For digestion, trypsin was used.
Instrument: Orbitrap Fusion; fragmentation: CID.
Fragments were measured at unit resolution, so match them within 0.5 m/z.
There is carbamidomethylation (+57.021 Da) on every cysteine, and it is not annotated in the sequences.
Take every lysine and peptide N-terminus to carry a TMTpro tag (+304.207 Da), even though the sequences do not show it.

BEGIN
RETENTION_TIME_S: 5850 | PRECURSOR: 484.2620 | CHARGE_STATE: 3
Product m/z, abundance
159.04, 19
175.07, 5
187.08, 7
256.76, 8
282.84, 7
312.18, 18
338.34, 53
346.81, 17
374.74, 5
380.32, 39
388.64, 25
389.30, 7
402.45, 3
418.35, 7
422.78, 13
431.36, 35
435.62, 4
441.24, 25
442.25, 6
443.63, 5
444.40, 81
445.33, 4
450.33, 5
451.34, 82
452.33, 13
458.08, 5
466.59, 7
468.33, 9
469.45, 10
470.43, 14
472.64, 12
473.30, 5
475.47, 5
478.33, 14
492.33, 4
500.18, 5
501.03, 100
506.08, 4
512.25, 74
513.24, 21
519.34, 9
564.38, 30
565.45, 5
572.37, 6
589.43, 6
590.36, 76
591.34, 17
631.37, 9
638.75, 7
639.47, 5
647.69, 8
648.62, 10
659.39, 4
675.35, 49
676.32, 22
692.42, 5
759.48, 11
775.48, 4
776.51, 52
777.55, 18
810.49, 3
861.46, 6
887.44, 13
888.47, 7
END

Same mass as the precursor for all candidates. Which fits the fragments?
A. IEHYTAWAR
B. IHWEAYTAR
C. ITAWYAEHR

C: ITAWYAEHR. Matched b and y ions per candidate: 4 for A, 5 for B and 15 for C.

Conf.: 0.99
Peak identities: 159.04 (imm. W), 175.07 (y1), 256.76 (y4(2+)), 312.18 (y2), 338.34 (y5(2+)), 388.64 (b4(2+)), 418.35 (b1), 431.36 (y6(2+)), 441.24 (y3), 442.25 (y3 isotope), 470.43 (b5(2+)), 478.33 (parent-H2O(3+)), 512.25 (y4), 513.24 (y4 isotope), 519.34 (b2), 572.37 (b3-H2O), 590.36 (b3), 591.34 (b3 isotope), 638.75 (b8(2+)), 675.35 (y5), 676.32 (y5 isotope), 776.51 (b4), 777.55 (b4 isotope), 861.46 (y6)